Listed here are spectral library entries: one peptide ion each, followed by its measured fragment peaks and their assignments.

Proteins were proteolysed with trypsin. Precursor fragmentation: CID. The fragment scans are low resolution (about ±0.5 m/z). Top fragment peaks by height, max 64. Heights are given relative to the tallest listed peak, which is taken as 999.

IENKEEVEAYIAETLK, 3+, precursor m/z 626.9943
233.2 57
261.2 68
419.4 77
453.5 61
455.0 44 y8++
473.7 87
474.4 43
477.3 48
486.3 43 b8++
490.5 83 y4
491.4 44
510.8 57
513.2 66
513.9 44
521.8 168 b9++
522.8 44
561.4 203 y5
562.6 87 y5 isotope
569.2 47 y10++
583.8 82
589.9 68
592.5 101
603.5 122 b10++
604.4 46
606.2 61
609.2 123
610.2 206
615.3 100
616.2 60
617.8 57
618.6 103
619.4 89
641.9 50
651.5 64
659.9 126 b11++
674.6 207 y6
682.2 49
695.5 187 b12++
697.2 66
700.7 50
705.5 39
737.2 55
743.4 58 b6
744.1 57
745.7 183
746.6 187
748.6 46
759.8 56
781.1 49
801.2 216
802.5 83
810.3 999 b14++ or y14-H2O++
811.2 656
816.8 39
819.3 48 y14++
827.3 68
837.7 107 y7
838.7 42 y7 isotope
858.1 44
884.0 385
884.7 71
971.5 43 b8
1042.7 55 b9
1205.4 39
Confidence: 99%

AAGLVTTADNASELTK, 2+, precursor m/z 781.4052
285.1 110 a4
313.2 85 b4
341.3 60
367.3 55
384.2 121 a5
385.2 35
396.3 49
412.2 155 b5
413.3 45 b5 isotope
490.5 39 y4
495.4 34 b6-H2O
513.3 43 b6
543.4 31
577.4 106 y5
578.3 68
596.5 79 b7-H2O
597.6 31 b7-H2O isotope
625.5 32 y12++
648.4 71 y6
649.5 85
665.1 36
667.3 126 b8-H2O
685.4 61 b8
701.3 30
709.0 36
717.3 46
724.9 38
728.6 32
736.9 72
745.2 39
746.1 32
748.4 55
750.8 45
751.7 31
755.2 58
759.3 81
762.6 177 y7
763.6 480
764.4 87
772.3 108 prec-H2O++
800.5 32 b9
877.4 425 y8
878.4 63 y8 isotope
914.3 46
948.5 393 y9
949.5 140 y9 isotope
967.5 32 b11-H2O
985.6 38 b11
1049.6 401 y10
1050.6 79 y10 isotope
1115.7 38
1132.4 40
1133.8 56
1149.8 37
1150.6 999 y11
1151.6 249 y11 isotope
1183.8 38
1201.6 41 b13
1249.7 322 y12
1250.8 138 y12 isotope
1314.7 77 b14
1397.7 33 b15-H2O
1415.8 51 b15
1416.9 33 b15 isotope
Confidence: 99%

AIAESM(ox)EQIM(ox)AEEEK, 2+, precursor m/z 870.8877
341.2 109
373.1 193
387.2 92 y3-H2O
402.2 118
405.3 92 y3
534.3 160 y4
605.4 700 y5
649.9 131
664.5 97
679.0 358 y11++
712.4 107
716.3 163
717.4 156
730.5 103 b7-H2O
734.9 209
743.5 152 y12++
746.9 274
752.2 519 y6
764.7 105
765.5 120
770.0 417
770.9 141
778.9 863 y13++
779.6 416
797.4 113
801.5 336
807.2 344
808.2 174
819.5 130
826.0 109
827.3 110
830.1 218
835.5 188 y14++
838.9 239
839.6 323
841.0 99
843.5 215
847.3 116
850.1 99
852.6 651
853.5 999
854.3 177
857.9 194
861.4 207
943.6 115
962.9 113
989.7 225 b9
990.5 260
993.6 215 y8
994.5 170 y8 isotope
1122.6 260 y9
1123.7 234 y9 isotope
1136.5 175 b10
1137.6 176
1207.6 97 b11
1269.5 197 y10
1270.7 145
1275.5 106
1318.7 113 b12-H2O
1336.6 462 b12
1337.6 213 b12 isotope
1356.5 493 y11
1357.6 259 y11 isotope
1486.7 102
Confidence: 99%

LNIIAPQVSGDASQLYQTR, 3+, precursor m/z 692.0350
276.2 29 y2
284.1 28
292.2 37
341.1 53
404.3 68 y3
412.4 32
454.2 26
525.4 66 b5
534.6 25
567.4 86 y4
568.3 27 y4 isotope
577.7 26
579.1 25
587.2 42
604.4 33
613.5 42 y11++
619.7 29
620.7 34
631.4 39
632.5 48
634.4 51
647.4 38
648.4 40
649.5 30
657.4 38
659.8 33
669.9 53
670.8 39
674.2 227
675.4 999
676.4 36
678.8 28
680.6 87 y5
681.5 37 y5 isotope
682.9 35
683.5 45
751.4 31
754.4 65
755.1 56
766.8 65
775.4 135 y14++
776.1 129
791.9 26
802.2 81 y15-H2O++ or y15-NH3++
808.5 36 y6
811.2 150 y15++
829.5 39
847.7 37
858.7 77
867.4 93 y16++
868.1 61
870.4 29
872.5 27
895.6 33
901.0 27
904.6 26
915.2 79
923.8 28
924.6 25
931.0 25
950.7 32
984.6 49
990.9 25
998.2 29
Confidence: 99%

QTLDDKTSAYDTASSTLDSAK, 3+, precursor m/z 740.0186
305.3 18
403.4 19
420.3 45 y4
496.8 21
533.7 52
553.8 19
555.3 19
609.7 47
611.0 54
620.1 34
626.2 28
634.4 30 y6
653.3 20
661.5 81 b12-H2O++
662.6 24
664.8 18
669.3 21
670.8 75
675.5 20
684.9 25
688.3 84
689.0 27
692.3 19
693.2 17
696.9 134 b13-H2O++
705.9 84 b13++
706.7 22
709.6 19
712.5 24
714.2 33
715.8 51
716.5 58
717.2 37
718.1 25
721.4 155 y7
722.6 321
728.4 999
729.1 136
730.8 59
731.8 156
772.7 19
790.7 28
793.1 44
808.4 176 y8
809.5 65 y8 isotope
810.6 18
817.4 17
823.8 32
826.1 20
843.7 57
879.5 36 y9
880.8 34
881.6 33
885.9 19
890.9 38
900.5 27
940.5 19
948.8 62
957.4 33 b18++
980.6 27 y10
992.2 31
1037.4 19
1094.5 24
1095.7 33
Confidence: 99%